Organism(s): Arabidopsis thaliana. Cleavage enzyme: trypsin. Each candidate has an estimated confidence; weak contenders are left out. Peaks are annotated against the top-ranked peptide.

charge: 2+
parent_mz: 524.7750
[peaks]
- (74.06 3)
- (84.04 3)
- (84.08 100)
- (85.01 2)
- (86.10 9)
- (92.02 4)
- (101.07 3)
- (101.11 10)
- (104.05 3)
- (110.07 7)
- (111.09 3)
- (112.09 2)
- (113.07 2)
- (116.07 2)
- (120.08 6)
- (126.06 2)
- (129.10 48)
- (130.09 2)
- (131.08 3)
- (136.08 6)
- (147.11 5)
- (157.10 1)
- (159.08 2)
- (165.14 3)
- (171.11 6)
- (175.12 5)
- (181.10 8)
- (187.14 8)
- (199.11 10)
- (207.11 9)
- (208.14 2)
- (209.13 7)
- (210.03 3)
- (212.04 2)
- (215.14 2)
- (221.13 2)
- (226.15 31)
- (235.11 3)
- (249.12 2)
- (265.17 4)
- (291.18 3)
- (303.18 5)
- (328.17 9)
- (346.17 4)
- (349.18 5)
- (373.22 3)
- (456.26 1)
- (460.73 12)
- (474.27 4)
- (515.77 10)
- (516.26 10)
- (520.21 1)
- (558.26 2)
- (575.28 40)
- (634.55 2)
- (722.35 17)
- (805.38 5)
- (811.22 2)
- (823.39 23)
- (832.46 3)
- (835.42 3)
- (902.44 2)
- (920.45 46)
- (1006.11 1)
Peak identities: {"175.12": "y1", "349.18": "y3", "575.28": "y5", "722.35": "y6", "823.39": "y7", "920.45": "y8", "460.73": "y8++", "226.15": "b2", "474.27": "b4", "805.38": "y7-H2O", "902.44": "y8-H2O", "208.14": "b2-H2O", "209.13": "b2-NH3", "456.26": "b4-H2O", "101.11": "a1", "515.77": "prec-H2O++", "516.26": "prec-NH3++", "171.11": "int. PT-CO", "181.10": "int. PT-H2O", "199.11": "int. PT", "221.13": "int. TF-CO", "249.12": "int. TF", "328.17": "int. PTF-H2O", "346.17": "int. PTF", "74.06": "T immonium", "84.04": "E-H2O immonium", "84.08": "K-NH3 immonium", "112.09": "R-NH3 immonium", "120.08": "F immonium"}
Proposed peptide: KPTFPESSR (confidence 0.99)
PTMs: none; Molecular formula: C46H73N13O15; Calculated monoisotopic mass: 1047.5349 Da; Share of listed intensity explained: 70%; Bond coverage: 6 of 8; Observed mass: 1047.535 Da